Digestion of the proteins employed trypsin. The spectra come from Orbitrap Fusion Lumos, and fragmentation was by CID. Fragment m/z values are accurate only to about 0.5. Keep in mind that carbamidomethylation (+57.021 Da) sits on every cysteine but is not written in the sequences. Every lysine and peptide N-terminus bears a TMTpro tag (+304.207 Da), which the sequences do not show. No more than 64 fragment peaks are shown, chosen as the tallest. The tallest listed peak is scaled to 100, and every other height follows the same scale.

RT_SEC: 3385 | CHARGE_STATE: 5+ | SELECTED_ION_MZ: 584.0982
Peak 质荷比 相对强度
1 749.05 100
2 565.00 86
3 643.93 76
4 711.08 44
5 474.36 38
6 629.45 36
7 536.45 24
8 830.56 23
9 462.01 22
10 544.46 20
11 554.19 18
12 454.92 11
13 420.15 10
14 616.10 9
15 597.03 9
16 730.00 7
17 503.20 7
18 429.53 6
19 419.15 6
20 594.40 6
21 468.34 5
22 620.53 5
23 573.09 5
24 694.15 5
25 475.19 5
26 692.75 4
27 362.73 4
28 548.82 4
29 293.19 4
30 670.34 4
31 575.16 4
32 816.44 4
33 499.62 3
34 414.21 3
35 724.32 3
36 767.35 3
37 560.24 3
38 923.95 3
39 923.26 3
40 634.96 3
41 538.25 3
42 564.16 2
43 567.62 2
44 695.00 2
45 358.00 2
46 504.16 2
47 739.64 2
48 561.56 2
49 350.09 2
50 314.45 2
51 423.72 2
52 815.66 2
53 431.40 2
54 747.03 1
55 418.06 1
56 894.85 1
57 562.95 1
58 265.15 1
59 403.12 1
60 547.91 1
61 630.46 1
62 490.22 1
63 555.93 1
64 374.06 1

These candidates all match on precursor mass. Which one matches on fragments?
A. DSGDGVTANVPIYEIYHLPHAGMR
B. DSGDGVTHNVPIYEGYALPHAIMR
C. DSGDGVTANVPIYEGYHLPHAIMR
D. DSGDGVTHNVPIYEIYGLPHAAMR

Best fit: B
Matched b and y ions: 5 for A, 26 for B, 9 for C and 18 for D.

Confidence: 99%
Interpreted peaks: b1 (420.15) | y8++ (454.92) | y12+++ (474.36) | y9++ or a3 (536.45) | y14+++ (544.46) | b3 (564.16) | y10++ (565.00) | y11++ (629.45) | b10++ (643.93) | y12++ (711.08) | y6 (724.32) | b12++ (749.05) | y13++ (767.35) | b13++ (830.56)